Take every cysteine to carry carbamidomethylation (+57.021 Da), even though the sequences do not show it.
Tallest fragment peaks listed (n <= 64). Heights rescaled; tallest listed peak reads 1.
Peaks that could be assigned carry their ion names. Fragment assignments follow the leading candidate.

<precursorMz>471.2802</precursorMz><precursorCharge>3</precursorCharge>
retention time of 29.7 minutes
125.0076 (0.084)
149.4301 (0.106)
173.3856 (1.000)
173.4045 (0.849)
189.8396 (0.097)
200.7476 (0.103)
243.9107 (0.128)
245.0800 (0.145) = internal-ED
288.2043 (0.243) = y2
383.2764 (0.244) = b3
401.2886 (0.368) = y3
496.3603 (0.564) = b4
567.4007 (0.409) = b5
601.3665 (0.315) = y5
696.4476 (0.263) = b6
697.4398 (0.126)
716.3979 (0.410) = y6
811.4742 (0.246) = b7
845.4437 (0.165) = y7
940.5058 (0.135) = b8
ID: RIIIAEDEAIIR
Certainty: 0.99
Also possible: -
Explained intensity: 58%; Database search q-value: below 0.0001; Source protein: Putative transcriptional regulatory protein pdtaR (pdtaR, A0A0D8FS13)

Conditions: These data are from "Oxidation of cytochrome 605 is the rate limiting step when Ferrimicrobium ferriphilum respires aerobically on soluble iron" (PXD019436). In terms of species, the sample is from Ferrimicrobium acidiphilum DSM 19497. Sample conditions: run type: fraction series; strain: DSM 19497; material: cells; fraction: basic reverse phase fraction 07. The enzyme used for digestion was trypsin. Run on Orbitrap Fusion, fragmented with HCD.